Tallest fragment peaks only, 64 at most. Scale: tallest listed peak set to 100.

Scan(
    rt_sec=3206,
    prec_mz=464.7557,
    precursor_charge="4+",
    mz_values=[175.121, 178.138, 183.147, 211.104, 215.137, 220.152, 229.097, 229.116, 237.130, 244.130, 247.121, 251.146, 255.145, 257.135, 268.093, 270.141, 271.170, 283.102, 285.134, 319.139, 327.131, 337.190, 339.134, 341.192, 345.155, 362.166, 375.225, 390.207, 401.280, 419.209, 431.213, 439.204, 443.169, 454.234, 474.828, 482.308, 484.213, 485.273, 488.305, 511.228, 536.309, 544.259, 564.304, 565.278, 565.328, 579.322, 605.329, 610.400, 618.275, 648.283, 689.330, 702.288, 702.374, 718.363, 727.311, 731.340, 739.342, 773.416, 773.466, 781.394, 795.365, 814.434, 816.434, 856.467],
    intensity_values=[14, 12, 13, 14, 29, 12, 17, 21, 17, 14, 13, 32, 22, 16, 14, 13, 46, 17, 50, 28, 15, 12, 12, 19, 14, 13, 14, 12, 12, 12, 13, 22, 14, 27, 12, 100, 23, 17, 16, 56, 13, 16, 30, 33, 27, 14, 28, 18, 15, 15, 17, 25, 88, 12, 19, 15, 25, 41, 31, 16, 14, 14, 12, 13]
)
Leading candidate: LHGEQYLELYKPLPR
Assignment confidence: 85%
Mods: none
Theoretical neutral mass: 1854.9992 Da
Precursor error: -3.0 ppm
Share of listed intensity explained: 19%
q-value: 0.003
Protein match: Peroxisomal multifunctional enzyme type 2 (Hsd17b4, P97852)
Cleavage: one end was not made by the enzyme
Peak assignments: 482.308 [y4] | 565.278 [b5] | 251.146 [b2] | 773.466 [y6] | 255.145 [y2-NH3] | 610.400 [y5] | 175.121 [y1] | 419.209 [b4-H2O]

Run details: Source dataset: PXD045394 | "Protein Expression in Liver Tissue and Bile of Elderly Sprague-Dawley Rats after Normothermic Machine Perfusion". Sampled organism(s): Rattus norvegicus. Digested with trypsin. Instrument for these spectra: impact II.